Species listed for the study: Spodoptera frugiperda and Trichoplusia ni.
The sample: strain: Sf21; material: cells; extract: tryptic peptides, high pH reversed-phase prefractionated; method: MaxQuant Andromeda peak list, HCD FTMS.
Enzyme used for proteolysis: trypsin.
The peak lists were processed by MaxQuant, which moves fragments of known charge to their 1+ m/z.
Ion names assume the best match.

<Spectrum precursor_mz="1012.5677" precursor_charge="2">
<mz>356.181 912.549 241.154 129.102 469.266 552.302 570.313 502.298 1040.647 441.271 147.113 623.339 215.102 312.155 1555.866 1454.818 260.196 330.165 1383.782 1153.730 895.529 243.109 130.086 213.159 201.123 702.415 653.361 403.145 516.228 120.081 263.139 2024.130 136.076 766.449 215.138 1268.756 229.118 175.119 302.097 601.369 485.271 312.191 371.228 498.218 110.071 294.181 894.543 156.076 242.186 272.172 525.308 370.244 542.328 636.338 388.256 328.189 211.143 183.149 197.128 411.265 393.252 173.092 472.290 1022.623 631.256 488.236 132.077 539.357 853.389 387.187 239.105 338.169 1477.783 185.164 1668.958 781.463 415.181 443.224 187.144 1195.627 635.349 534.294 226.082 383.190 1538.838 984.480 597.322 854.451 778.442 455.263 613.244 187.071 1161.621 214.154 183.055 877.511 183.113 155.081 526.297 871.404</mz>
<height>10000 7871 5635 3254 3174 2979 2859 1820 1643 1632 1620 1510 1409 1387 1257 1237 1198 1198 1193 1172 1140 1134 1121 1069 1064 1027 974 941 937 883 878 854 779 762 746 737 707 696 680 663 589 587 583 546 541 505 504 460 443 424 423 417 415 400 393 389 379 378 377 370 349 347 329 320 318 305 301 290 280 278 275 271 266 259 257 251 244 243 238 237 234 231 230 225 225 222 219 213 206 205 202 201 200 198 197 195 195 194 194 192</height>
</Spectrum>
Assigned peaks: {"y1": 147.113, "y2": 260.196, "y3": 388.256, "y4": 502.298, "y5": 601.369, "y6": 702.415, "y8": 912.549, "y9": 1040.647, "y10": 1153.730, "y11": 1268.756, "y12": 1383.782, "y13": 1454.818, "y14": 1555.866, "y14^2+": 778.442, "y15": 1668.958, "b2": 241.154, "b3": 356.181, "b4": 469.266, "b5": 570.313, "b8": 871.404, "b9": 984.480, "y1-18": 129.102, "y1-17": 130.086, "y2-18": 242.186, "y3-18": 370.244, "y3-17": 371.228, "y4-17": 485.271, "y8-18": 894.543, "y8-17": 895.529, "y14-17": 1538.838, "b3-18": 338.169, "b5-18": 552.302, "b6-18": 623.339, "b8-18": 853.389, "a2": 213.159, "a3": 328.189, "a4": 441.271, "precursor": 2024.130, "int. TA-18": 155.081, "int. TA": 173.092, "int. TV-18": 183.113, "int. PL-28": 183.149, "int. AD": 187.071, "int. LT-28": 187.144, "int. LT-18": 197.128, "int. TV": 201.123, "int. PL": 211.143, "int. VD": 215.102, "int. LT": 215.138, "int. DL": 229.118, "int. NQ": 243.109, "int. PLT-18": 294.181, "int. ADD": 302.097, "int. DLT-18": 312.155, "int. PLT": 312.191, "int. DLT": 330.165, "int. TADD": 403.145, "int. ADDL": 415.181, "int. TVNQ": 443.224, "int. VNQI": 455.263, "int. PLTVNQ": 653.361}
ID: [Formyl]-LVDLTADDLKPLTVNQIK
Confidence in the match: probable
Other possibilities: none close
Modifications: formylation on the N-terminus; Mass error: +0.4 ppm; Cleavages seen: 15 of 17; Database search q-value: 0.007; Precursor neutral mass: 2023.121 Da